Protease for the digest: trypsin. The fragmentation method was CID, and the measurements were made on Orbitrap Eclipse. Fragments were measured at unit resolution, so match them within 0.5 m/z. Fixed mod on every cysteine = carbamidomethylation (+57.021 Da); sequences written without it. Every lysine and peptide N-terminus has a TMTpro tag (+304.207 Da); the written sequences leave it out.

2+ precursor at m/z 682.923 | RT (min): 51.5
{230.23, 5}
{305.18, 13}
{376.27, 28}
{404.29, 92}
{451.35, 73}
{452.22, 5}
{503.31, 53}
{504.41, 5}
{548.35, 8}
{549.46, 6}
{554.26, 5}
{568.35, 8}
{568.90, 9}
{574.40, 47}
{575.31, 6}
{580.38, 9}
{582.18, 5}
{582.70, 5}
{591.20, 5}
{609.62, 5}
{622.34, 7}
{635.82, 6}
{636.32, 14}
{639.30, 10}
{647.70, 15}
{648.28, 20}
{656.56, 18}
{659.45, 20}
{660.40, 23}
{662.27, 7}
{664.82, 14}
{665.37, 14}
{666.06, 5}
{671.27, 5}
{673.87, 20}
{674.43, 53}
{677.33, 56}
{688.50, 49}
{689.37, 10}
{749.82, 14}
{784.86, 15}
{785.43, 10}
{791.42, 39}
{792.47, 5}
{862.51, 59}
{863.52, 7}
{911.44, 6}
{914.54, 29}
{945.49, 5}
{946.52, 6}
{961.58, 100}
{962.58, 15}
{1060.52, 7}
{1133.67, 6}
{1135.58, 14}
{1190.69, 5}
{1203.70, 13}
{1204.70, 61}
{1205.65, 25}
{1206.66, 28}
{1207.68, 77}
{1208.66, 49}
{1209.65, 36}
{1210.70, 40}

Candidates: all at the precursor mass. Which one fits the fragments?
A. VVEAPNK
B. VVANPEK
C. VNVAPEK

VVANPEK, option B. The matched b and y ions number 7 for A, 12 for B and 8 for C.

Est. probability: 0.99
What each peak is:
mz,ion
376.27,a1
404.29,b1
451.35,y1
452.22,y1+i
503.31,b2
504.41,b2+i
574.40,b3
575.31,b3+i
580.38,y2
659.45,y3-H2O
660.40,y3-NH3 or a4
673.87,precursor-H2O(2+)
677.33,y3
688.50,b4
689.37,b4+i
785.43,b5
791.42,y4
792.47,y4+i
862.51,y5
863.52,y5+i
914.54,b6
961.58,y6
962.58,y6+i